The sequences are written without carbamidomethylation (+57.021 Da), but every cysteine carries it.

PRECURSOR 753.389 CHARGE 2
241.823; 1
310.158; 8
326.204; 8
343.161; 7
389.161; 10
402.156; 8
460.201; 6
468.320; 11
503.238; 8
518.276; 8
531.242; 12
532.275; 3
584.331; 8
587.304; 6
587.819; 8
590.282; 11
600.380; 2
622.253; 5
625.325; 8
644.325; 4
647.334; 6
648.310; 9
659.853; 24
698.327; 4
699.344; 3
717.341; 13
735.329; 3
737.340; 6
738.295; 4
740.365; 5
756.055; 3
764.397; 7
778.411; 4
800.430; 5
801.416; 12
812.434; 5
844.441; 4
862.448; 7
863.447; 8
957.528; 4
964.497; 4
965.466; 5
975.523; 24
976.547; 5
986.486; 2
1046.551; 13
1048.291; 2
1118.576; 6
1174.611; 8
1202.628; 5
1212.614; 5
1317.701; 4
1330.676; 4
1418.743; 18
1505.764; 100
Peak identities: p 1505.764; y8 975.523; y13 1418.743; b6 531.242; b4 389.161; y4 518.276; y7 isotope 863.447; y7 862.448; internal-AEAA 343.161; y5 647.334; b5 460.201; b12-H2O 1212.614; y8-H2O 957.528; b7 644.325; y12 1317.701; y7-H2O 844.441
Suggested sequence: STAEAAISKEELEK
Probability correct: 99%
Bonds covered: 8 of 13
From protein: Dynein axonemal intermediate chain 4 (Dnai4, E9PYY5)
Species: Mus musculus
Observed mass: 1504.763 Da
Residues whose order the peaks leave open: A3-E4, S8-K9, E11-K14

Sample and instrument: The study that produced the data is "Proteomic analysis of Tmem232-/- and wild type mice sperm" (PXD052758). Sample origin: Mus musculus. Conditions of this sample: material: sperm from caudal epididymis; time: 8 weeks old; multiplexed genotypes: Tmem232 knockout and wild type. Proteins were subjected to digestion with trypsin. Run on timsTOF Pro. Peaks come from MaxQuant's processed lists, in which most multiply charged fragments are given as 1+.